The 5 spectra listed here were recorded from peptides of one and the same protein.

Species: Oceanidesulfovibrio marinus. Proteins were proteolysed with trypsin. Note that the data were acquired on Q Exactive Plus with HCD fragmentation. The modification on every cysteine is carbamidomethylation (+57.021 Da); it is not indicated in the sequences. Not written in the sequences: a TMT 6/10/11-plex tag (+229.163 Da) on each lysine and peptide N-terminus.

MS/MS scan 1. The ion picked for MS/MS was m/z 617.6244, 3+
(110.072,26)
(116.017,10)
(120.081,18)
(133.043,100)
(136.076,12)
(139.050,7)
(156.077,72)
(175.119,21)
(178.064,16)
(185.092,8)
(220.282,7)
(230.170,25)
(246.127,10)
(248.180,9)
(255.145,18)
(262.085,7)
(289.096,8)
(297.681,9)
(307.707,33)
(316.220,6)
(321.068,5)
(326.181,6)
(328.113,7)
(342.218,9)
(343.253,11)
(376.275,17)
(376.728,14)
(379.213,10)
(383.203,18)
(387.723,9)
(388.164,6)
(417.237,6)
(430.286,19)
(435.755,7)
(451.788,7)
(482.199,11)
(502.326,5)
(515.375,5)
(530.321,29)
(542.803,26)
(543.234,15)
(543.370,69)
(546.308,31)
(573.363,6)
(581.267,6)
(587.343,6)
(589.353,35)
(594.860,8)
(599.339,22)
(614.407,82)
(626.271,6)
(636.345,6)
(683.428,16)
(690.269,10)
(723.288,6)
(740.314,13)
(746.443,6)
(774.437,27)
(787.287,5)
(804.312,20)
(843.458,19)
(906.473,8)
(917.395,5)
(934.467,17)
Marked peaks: 156.077 y(1)+ +H, 255.145 y(2)+ +V, 326.181 y(3)+ +A, 383.203 y(4)+ +G, 543.234 y(5)+ +C, 690.269 y(6)+ +M[+15.9949], 804.312 y(7)+ +N, 917.395 y(8)+ +L, 343.253 b(1)+ +I, 430.286 b(2)+ +S, 543.370 b(3)+ +L, 614.407 b(4)+ +A, 774.437 b(5)+ +C, 934.467 b(6)+ +C, 626.271 y(6)-CH4SO+, 740.314 y(7)-CH4SO+, 787.287 y(7)-NH3+, 515.375 a(3)+, 746.443 a(5)+, 906.473 a(6)+, 289.096 CGA internal, 388.164 CLN internal, 110.072 immonium H, 133.043 immonium C(cam), 230.170 cleaved tag
Likeliest peptide: ISLACCLNM[+15.9949]CGAVH (confidence 0.99)

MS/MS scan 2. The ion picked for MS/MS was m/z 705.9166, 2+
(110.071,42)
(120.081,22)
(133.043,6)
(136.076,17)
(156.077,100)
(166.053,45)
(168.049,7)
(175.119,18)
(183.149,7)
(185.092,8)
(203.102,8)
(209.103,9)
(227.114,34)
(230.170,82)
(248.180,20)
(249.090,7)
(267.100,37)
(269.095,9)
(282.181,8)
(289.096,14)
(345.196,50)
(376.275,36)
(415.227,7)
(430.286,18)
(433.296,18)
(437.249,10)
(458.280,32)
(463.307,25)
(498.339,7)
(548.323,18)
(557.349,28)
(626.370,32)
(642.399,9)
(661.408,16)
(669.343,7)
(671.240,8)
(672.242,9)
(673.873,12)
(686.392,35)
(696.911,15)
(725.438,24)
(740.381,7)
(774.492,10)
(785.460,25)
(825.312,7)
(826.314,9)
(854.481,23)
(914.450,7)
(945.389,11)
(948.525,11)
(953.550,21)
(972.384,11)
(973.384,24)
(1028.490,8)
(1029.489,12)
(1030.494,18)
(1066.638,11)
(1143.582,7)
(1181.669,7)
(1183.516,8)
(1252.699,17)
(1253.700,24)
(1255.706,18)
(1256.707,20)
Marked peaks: 376.275 y(1)+ +K, 463.307 y(2)+ +S, 626.370 y(3)+ +Y, 725.438 y(4)+ +V, 854.481 y(5)+ +E, 953.550 y(6)+ +V, 1066.638 y(7)+ +I, 345.196 b(1)+ +N[+0.9840], 458.280 b(2)+ +I, 557.349 b(3)+ +V, 686.392 b(4)+ +E, 785.460 b(5)+ +V, 948.525 b(6)+ +Y, 430.286 a(2)+, 696.911 parent-H2O++, 136.076 immonium Y, 230.170 cleaved tag
Likeliest peptide: N[+0.9840]IVEVYSK (confidence 0.99)

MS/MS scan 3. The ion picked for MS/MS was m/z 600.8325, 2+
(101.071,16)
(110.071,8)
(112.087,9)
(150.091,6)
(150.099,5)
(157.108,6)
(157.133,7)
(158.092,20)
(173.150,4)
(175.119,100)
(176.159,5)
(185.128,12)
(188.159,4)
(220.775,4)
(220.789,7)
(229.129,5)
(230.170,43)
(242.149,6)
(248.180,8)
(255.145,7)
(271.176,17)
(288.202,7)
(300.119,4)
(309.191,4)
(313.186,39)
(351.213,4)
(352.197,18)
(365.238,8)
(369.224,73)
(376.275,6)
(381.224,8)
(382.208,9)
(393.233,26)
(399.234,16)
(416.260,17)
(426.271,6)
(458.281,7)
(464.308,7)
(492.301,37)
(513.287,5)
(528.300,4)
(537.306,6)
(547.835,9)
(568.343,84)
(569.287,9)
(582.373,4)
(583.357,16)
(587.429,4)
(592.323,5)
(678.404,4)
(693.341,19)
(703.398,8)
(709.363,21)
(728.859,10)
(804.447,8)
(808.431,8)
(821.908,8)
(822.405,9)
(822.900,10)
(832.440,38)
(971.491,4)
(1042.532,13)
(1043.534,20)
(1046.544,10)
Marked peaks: 175.119 y(1)+ +R, 369.224 y(3)+ +PP, 709.363 y(6)+ +PNE, 808.431 y(7)+ +V, 393.233 b(1)+ +Y, 492.301 b(2)+ +V, 703.398 b(4)+ +PN, 832.440 b(5)+ +E, 157.108 y(1)-H2O+, 158.092 y(1)-NH3+, 255.145 y(2)-NH3+, 351.213 y(3)-H2O+, 352.197 y(3)-NH3+, 365.238 a(1)+, 464.308 a(2)+, 804.447 a(5)+, 592.323 parent-NH3++, 112.087 immonium R-NH3, 230.170 cleaved tag
Likeliest peptide: YVPNEPPR (confidence 0.98)

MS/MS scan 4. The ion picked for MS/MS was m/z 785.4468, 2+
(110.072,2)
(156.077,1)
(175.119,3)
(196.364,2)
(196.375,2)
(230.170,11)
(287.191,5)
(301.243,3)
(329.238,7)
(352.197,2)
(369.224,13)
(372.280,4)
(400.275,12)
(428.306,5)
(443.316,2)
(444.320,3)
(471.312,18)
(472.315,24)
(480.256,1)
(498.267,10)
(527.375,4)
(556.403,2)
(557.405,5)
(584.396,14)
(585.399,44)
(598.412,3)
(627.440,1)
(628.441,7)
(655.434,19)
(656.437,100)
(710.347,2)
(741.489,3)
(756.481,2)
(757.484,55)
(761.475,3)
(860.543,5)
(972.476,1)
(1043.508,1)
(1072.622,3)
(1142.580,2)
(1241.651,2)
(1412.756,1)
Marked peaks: 175.119 y(1)+ +R, 369.224 y(3)+ +PP, 498.267 y(4)+ +E, 710.347 y(6)+ +PN[+0.9840], 972.476 y(8)+ +YV, 1043.508 y(9)+ +A, 1142.580 y(10)+ +V, 1241.651 y(11)+ +V, 329.238 b(1)+ +V, 428.306 b(2)+ +V, 527.375 b(3)+ +V, 598.412 b(4)+ +A, 761.475 b(5)+ +Y, 860.543 b(6)+ +V, 1072.622 b(8)+ +PN[+0.9840], 352.197 y(3)-NH3+, 480.256 y(4)-H2O+, 301.243 a(1)+, 230.170 cleaved tag
Likeliest peptide: VVVAYVPN[+0.9840]EPPR (confidence 0.99)

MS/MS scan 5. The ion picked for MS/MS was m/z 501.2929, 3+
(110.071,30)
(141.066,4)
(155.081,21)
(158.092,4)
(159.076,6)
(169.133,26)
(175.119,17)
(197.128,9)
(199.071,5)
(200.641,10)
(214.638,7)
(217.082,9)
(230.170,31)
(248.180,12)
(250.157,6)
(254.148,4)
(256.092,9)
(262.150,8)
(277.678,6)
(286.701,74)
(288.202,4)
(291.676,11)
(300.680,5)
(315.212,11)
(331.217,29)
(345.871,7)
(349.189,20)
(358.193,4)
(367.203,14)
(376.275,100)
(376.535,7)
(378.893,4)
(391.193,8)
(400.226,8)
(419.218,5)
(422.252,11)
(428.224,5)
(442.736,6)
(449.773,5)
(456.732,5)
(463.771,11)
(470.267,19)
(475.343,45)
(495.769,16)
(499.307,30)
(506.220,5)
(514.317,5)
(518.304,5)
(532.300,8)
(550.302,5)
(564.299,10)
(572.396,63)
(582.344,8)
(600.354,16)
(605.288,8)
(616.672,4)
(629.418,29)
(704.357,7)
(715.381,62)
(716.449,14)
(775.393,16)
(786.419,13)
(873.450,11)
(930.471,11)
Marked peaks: 376.275 y(1)+ +K, 475.343 y(2)+ +V, 572.396 y(3)+ +P, 286.701 y(3)++, 629.418 y(4)+ +G, 315.212 y(4)++, 716.449 y(5)+ +S, 331.217 b(1)+ +T, 499.307 b(3)+ +PA, 600.354 b(4)+ +T, 715.381 b(5)+ +D, 786.419 b(6)+ +A, 873.450 b(7)+ +S, 930.471 b(8)+ +G, 582.344 b(4)-H2O+, 141.066 AS-H2O internal, 155.081 GP internal, 159.076 AS internal, 169.133 PV-CO internal, 197.128 PV internal, 199.071 TD-H2O internal, 217.082 TD internal, 254.148 GPV internal, 230.170 cleaved tag
Likeliest peptide: TPATDASGPVK (confidence 0.99)

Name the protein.
Dissimilatory-type sulfite reductase subunit beta (dsrB, A0A6P1ZKV4).

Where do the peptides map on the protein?
TPATDASGPVK (153-163), ISLACCLNMCGAVH (184-197), VVVAYVPNEPPR (301-312), YVPNEPPR (305-312), NIVEVYSK (322-329).

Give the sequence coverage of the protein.
Coverage by residue: 45 of 386 (12%).